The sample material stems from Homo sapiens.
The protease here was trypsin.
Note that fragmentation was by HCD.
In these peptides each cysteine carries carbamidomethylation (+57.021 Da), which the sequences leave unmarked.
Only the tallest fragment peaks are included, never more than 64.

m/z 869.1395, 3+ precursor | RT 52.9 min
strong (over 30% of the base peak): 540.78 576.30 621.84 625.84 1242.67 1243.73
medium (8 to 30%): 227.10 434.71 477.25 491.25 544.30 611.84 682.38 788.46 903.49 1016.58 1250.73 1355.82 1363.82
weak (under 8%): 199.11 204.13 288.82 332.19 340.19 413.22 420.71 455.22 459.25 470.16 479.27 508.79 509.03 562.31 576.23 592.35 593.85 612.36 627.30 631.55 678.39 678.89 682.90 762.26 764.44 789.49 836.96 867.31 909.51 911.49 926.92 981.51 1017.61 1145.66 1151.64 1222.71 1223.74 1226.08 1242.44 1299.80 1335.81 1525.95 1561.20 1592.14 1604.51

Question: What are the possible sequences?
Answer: {"AGEM(ox)LGRHIVAVLPEIDPVLFQGK": "secure, 99%"}

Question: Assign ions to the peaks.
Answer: {"int. PE-CO": 199.11, "y2": 204.13, "int. PE": 227.10, "y3": 332.19, "int. LPE": 340.19, "b8++": 434.71, "y4": 479.27, "b9++": 491.25, "y9++": 508.79, "b10++": 540.78, "b11++": 576.30, "y5": 592.35, "y11++": 621.84, "b12++": 625.84, "y12++": 678.39, "y12++ 13C": 678.89, "b13++": 682.38, "y7": 788.46, "y8": 903.49, "y9": 1016.58, "y11": 1242.67}

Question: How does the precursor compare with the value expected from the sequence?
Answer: A theoretical m/z of 869.1439 puts the error at -5.0 ppm.